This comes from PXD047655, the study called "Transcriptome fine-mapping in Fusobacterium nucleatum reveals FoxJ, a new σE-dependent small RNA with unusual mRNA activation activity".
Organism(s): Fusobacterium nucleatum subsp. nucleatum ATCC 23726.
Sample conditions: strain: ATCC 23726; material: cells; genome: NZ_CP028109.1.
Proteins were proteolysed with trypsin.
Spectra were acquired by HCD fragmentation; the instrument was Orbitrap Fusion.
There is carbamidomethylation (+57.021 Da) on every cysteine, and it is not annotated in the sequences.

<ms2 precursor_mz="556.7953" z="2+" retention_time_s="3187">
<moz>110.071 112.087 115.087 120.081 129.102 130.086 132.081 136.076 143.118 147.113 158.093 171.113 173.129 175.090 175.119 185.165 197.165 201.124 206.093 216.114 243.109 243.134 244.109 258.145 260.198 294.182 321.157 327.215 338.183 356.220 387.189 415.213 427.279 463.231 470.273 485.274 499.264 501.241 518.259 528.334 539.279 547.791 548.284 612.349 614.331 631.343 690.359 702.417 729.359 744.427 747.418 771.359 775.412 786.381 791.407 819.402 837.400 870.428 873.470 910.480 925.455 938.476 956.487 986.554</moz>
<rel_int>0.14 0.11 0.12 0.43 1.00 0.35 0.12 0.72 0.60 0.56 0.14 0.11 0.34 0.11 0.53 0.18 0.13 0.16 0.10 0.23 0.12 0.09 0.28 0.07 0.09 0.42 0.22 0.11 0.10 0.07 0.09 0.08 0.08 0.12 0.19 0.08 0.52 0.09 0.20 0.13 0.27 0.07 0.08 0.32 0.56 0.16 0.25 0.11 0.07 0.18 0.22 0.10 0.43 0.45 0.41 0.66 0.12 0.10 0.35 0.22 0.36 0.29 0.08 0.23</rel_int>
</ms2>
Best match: GIRGDLYYR (confidence 99%)
PTMs: none | Explained intensity: 41% | Source protein: HutD-family protein (HMPREF0397_2037, D5RFQ2) | Residues: 112-120 | Measured neutral mass: 1111.576 Da | Residues whose order the peaks leave open: G1-I2
Labelled peaks: 175.119: y1 +R; 338.183: y2 +Y; 614.331: y4 +LY; 729.359: y5 +D; 786.381: y6 +G; 171.113: b2 +GI; 327.215: b3 +R; 499.264: b5 +GD; 612.349: b6 +L; 775.412: b7 +Y; 938.476: b8 +Y; 158.093: y1-NH3; 321.157: y2-NH3; 925.455: y7-NH3; 463.231: y7-NH3²⁺; 143.118: a2; 747.418: a7; 910.480: a8; 547.791: precursor-H2O²⁺; 548.284: precursor-NH3²⁺; 112.087: immonium R-NH3; 136.076: immonium Y